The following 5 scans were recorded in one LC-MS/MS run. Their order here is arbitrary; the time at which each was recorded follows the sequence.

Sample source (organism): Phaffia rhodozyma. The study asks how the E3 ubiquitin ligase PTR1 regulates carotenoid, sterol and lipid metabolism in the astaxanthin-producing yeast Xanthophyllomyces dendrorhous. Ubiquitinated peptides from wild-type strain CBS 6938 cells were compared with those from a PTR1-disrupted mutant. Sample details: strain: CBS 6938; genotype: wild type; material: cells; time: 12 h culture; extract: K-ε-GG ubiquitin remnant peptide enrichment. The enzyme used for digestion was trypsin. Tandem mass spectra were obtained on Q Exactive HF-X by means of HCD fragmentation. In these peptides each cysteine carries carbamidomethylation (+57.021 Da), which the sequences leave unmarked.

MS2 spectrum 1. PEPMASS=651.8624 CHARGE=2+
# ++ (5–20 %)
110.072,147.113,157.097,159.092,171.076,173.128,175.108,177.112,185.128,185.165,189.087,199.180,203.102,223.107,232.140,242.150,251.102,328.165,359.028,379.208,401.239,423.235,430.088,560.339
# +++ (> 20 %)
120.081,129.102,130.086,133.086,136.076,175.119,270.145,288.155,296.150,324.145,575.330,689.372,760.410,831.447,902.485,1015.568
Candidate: TSVLAAANPVFGR, 0.99
Interpreted peaks:
| m/z | ion |
|---|---|
| 120.081 | immonium F |
| 171.076 | b2-H2O |
| 175.119 | y1 |
| 185.128 | internal LA |
| 189.087 | b2 |
| 232.140 | y2 |
| 270.145 | b3-H2O |
| 288.155 | b3 |
| 379.208 | y3 |
| 401.239 | b4 |
| 575.330 | y5 |
| 689.372 | y6 |
| 760.410 | y7 |
| 831.447 | y8 |
| 902.485 | y9 |
| 1015.568 | y10 |
Elution time: 77.1 minutes

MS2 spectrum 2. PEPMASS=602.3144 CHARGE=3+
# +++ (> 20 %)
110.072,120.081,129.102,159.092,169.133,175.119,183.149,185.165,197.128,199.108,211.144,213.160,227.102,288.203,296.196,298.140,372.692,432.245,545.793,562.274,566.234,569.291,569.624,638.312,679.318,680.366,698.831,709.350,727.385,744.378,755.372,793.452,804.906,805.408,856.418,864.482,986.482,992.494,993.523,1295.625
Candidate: VPVLSWHGHLLSSGCR, 0.99
Interpreted peaks:
| m/z | ion |
|---|---|
| 110.072 | immonium H |
| 159.092 | immonium W |
| 169.133 | a2 |
| 175.119 | y1 |
| 197.128 | b2 |
| 296.196 | b3 |
| 562.274 | y10++ |
| 566.234 | y5 |
| 569.291 | y15+++ |
| 569.624 | y15+++ iso1 |
| 679.318 | y6 |
| 698.831 | y12++ |
| 755.372 | y13++ |
| 804.906 | y14++ |
| 805.408 | y14++ iso1 |
| 986.482 | y9 |
Elution time: 71.5 minutes

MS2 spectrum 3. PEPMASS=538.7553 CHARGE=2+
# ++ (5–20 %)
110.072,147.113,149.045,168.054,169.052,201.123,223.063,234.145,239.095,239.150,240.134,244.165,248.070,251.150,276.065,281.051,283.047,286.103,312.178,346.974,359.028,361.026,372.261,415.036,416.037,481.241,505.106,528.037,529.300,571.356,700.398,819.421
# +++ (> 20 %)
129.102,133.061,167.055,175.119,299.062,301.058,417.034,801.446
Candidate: DCTEAQKPK, 0.99
Interpreted peaks:
| m/z | ion |
|---|---|
| 129.102 | y1-H2O |
| 147.113 | y1 |
| 244.165 | y2 |
| 248.070 | a2 |
| 276.065 | b2 |
| 372.261 | y3 |
| 481.241 | y8++ |
| 571.356 | y5 |
| 700.398 | y6 |
| 801.446 | y7 |
Elution time: 6.9 minutes

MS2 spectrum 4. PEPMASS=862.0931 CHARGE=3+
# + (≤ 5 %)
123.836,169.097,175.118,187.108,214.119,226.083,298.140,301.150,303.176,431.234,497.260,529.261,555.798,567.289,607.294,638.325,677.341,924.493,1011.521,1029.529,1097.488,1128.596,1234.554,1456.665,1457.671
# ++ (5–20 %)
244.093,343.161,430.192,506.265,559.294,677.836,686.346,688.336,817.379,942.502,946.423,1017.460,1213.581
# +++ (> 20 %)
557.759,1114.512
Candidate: QK[GG]NVASTVSVNEVPAEEEQQQR, 0.99
Interpreted peaks:
| m/z | ion |
|---|---|
| 169.097 | internal PA |
| 175.118 | y1 |
| 187.108 | internal VS |
| 214.119 | internal NV |
| 226.083 | internal NE-H2O |
| 244.093 | internal NE |
| 298.140 | internal PAE |
| 301.150 | internal SVN |
| 303.176 | y2 |
| 343.161 | internal VNE |
| 430.192 | internal SVNE |
| 431.234 | y3 |
| 506.265 | b9-H2O++ |
| 555.798 | b10-H2O++ |
| 557.759 | y9++ |
| 559.294 | y4 |
| 567.289 | b4-NH3 |
| 607.294 | y10++ |
| 638.325 | b5-NH3 |
| 677.341 | b12-H2O++ |
| 677.836 | b12-NH3++ |
| 686.346 | b12++ |
| 688.336 | y5 |
| 817.379 | y6 |
| 924.493 | b8-H2O |
| 942.502 | b8 |
| 946.423 | y7 |
| 1011.521 | b9-H2O |
| 1017.460 | y8 |
| 1029.529 | b9 |
| 1097.488 | y9-NH3 |
| 1114.512 | y9 |
| 1128.596 | b10 |
| 1213.581 | y10 |
| 1456.665 | y12 |
| 1457.671 | y12 iso1 |
Elution time: 48.3 minutes

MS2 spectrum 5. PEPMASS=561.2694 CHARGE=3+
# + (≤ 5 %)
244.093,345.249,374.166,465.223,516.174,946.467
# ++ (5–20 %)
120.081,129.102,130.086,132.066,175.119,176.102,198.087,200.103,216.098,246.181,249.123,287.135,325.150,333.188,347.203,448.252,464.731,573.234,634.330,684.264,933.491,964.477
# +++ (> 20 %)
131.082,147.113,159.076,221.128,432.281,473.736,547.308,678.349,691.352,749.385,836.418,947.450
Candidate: TFEGGQEK[GG]GWTATR, 0.99
Interpreted peaks:
| m/z | ion |
|---|---|
| 120.081 | immonium F |
| 175.119 | y1 |
| 221.128 | a2 |
| 249.123 | b2 |
| 347.203 | y3 |
| 448.252 | y4 |
| 634.330 | y5 |
| 691.352 | y6 |
| 933.491 | y7 |
Another precursor seems to contribute: SAQSAMDSVVK (2+), giving y1 147.113, b2 159.076, y2 246.181, b3 287.135, y3 345.249, b4 374.166, y4 432.281, y5 547.308, y6 678.349, y7 749.385, y8 836.418, y9 964.477
Elution time: 40.0 minutes